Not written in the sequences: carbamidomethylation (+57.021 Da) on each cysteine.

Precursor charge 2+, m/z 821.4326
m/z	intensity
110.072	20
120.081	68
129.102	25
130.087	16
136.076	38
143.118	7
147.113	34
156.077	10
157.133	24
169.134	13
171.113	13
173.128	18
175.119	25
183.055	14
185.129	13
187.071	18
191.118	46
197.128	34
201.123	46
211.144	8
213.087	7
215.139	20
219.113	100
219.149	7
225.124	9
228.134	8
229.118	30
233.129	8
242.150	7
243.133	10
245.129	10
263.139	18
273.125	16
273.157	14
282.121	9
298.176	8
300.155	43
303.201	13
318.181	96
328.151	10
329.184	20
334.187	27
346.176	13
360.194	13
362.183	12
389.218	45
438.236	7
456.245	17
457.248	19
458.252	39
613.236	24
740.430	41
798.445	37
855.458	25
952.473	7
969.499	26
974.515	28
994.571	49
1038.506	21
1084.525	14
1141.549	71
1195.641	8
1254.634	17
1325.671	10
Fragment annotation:
| m/z | ion |
|---|---|
| 175.119 | y1 |
| 798.445 | y7 |
| 994.571 | y9 |
| 1195.641 | y11 |
| 229.118 | b2 |
| 300.155 | b3 |
| 1325.671 | y12-NH3 |
| 201.123 | a2 |
| 120.081 | immonium F |
Possible sequences:
#1 DIAFSNPVPEIINGR: 0.90
PTMs: none; Elemental formula: C73H116N20O23; Precursor mass error: -1.0 ppm; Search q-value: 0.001; Order taken from the database: D1-I2, S5-N6, P7-V8, P9-G14

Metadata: The study covers Spodoptera frugiperda and Trichoplusia ni. Experimental condition: strain: Sf21; material: cells; extract: tryptic peptides, high pH reversed-phase prefractionated; method: MaxQuant Andromeda peak list, HCD FTMS. Protease used: trypsin. Charge deconvolution was applied to those fragments whose charge was readable.